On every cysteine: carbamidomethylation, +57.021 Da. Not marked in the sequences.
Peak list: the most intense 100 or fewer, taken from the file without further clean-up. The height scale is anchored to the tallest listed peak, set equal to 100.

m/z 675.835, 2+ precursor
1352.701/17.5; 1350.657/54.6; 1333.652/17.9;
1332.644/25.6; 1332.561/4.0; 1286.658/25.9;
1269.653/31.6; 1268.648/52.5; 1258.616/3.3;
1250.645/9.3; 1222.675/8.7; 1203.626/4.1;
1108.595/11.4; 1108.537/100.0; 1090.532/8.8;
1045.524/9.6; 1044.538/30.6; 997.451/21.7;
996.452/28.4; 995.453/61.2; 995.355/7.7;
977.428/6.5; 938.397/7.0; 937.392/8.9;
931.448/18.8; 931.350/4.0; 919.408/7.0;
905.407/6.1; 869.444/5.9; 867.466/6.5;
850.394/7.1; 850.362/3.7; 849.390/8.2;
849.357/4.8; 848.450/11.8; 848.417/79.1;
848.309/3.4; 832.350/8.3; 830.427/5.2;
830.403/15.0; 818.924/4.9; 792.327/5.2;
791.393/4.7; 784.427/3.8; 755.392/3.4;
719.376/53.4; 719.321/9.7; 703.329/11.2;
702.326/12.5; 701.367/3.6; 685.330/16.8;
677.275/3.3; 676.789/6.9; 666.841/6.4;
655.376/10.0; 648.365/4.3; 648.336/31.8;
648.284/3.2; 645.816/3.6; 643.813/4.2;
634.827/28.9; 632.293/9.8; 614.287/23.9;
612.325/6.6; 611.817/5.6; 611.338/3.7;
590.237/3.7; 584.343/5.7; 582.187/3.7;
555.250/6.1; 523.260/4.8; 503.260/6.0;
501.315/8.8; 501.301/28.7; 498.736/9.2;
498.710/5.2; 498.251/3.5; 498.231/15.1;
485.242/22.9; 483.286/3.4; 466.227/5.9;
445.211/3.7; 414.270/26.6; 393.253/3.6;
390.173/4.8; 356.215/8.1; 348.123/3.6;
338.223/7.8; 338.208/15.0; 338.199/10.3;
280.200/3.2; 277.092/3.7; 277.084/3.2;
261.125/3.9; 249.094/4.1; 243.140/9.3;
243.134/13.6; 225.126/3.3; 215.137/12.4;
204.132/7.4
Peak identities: [(204.132, "y2"), (215.137, "a2"), (225.126, "b2-H2O"), (243.134, "b2"), (261.125, "int. LM(ox)"), (277.084, "int. M(ox)E"), (338.208, "b3-H2O"), (348.123, "int. M(ox)EA"), (356.215, "b3"), (414.270, "y4"), (445.211, "int. M(ox)SPL"), (466.227, "y9-CH4SO(2+)"), (483.286, "y5-H2O"), (485.242, "b4-H2O"), (498.231, "y9(2+)"), (498.736, "y9(2+) 13C"), (501.301, "y5"), (503.260, "b4"), (584.343, "y6-CH4SO"), (614.287, "b5-H2O"), (632.293, "b5"), (648.336, "y6"), (655.376, "y7-CH4SO"), (666.841, "precursor-H2O(2+)"), (685.330, "b6-H2O"), (701.367, "y7-H2O"), (719.376, "y7"), (830.403, "y8-H2O"), (832.350, "b7-H2O"), (848.417, "y8"), (931.448, "y9-CH4SO"), (937.392, "b8"), (938.397, "b8 13C"), (977.428, "y9-H2O"), (995.453, "y9"), (996.452, "y9 13C"), (997.451, "y9 13C2"), (1044.538, "y10-CH4SO"), (1090.532, "y10-H2O"), (1108.537, "y10"), (1203.626, "y11-H2O"), (1350.657, "precursor")]
Candidate peptides:
1) ELLM(ox)EAM(ox)SPLGK: secure
Theoretical neutral mass: 1349.6571 Da; Bonds covered: 8 of 11; Observed mass: 1349.655 Da; Order taken from the database: E1-L2, P9-L10, G11-K12

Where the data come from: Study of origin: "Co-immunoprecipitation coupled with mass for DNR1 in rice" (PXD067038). Taxonomy: Oryza sativa. The study seeks protein interactors of DNR1, a rice factor regulating nitrogen use efficiency. DNR1-Flag was immunoprecipitated from transgenic rice lines and co-purified proteins were identified by mass spectrometry. Anti-Flag co-immunoprecipitation from ZH11/pAct::DNR1-Flag rice extract, 3xFlag peptide elution, SDS-PAGE, in-gel trypsin digestion; nanoLC (UltiMate 3000) Q-Exactive HF-X DDA, Mascot search. Conditions of this sample: strain: Zhonghua 11; genotype: pAct::DNR1-Flag transgenic; treatment: anti-Flag co-immunoprecipitation of DNR1-Flag; extract: anti-Flag immunoprecipitate, gel band. Protease: trypsin. Acquired with CID fragmentation.